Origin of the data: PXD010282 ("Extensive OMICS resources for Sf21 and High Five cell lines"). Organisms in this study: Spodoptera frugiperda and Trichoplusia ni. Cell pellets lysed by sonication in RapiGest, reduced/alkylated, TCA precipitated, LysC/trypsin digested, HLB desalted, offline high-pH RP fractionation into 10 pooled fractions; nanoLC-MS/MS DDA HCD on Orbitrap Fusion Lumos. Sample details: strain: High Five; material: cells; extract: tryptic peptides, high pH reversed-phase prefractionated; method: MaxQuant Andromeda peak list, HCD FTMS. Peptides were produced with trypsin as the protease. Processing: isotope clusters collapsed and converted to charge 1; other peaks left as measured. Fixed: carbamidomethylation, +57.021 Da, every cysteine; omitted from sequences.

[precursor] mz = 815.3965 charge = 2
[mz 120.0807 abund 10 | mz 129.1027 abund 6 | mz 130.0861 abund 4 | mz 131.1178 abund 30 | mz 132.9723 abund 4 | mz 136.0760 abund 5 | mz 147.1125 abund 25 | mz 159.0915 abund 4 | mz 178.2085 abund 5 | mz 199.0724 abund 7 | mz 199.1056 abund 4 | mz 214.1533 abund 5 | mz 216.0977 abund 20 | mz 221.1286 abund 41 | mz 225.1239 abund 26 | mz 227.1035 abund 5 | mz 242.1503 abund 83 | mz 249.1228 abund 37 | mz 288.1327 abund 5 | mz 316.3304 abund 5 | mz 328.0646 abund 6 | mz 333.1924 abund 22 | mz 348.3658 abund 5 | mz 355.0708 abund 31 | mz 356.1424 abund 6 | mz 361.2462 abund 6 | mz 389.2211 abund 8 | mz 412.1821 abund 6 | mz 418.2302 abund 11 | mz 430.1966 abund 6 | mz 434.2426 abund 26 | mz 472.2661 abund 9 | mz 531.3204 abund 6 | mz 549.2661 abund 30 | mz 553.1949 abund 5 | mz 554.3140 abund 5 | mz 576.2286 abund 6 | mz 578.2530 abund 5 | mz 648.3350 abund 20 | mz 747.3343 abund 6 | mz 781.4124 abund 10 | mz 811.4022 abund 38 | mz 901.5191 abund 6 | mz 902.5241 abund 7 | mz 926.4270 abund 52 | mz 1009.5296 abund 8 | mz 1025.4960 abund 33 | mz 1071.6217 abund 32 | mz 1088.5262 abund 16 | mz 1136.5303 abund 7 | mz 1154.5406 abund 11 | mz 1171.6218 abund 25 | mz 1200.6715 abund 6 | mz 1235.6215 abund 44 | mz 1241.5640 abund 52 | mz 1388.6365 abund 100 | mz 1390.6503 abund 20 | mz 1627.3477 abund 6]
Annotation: {"Imm-F": 120.08, "y1-18": 129.10, "y1-17": 130.09, "Imm-Y": 136.08, "y1": 147.11, "Imm-W": 159.09, "a2": 214.15, "b2-17": 225.12, "b2": 242.15, "int. TW": 288.13, "y2": 333.19, "b3": 389.22, "y3": 434.24, "y4": 549.27, "y5": 648.34, "y6": 811.40, "y7": 926.43, "y8": 1025.50, "y9-18": 1136.53, "y9": 1154.54, "y10": 1241.56, "y11": 1388.64}
Interpretation: IQFSEVDYVDTWK
ID confidence: 0.99
Error: +3.8 ppm
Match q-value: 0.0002
Precursor neutral mass: 1628.778 Da
Stretches of unproven order: I1-Q2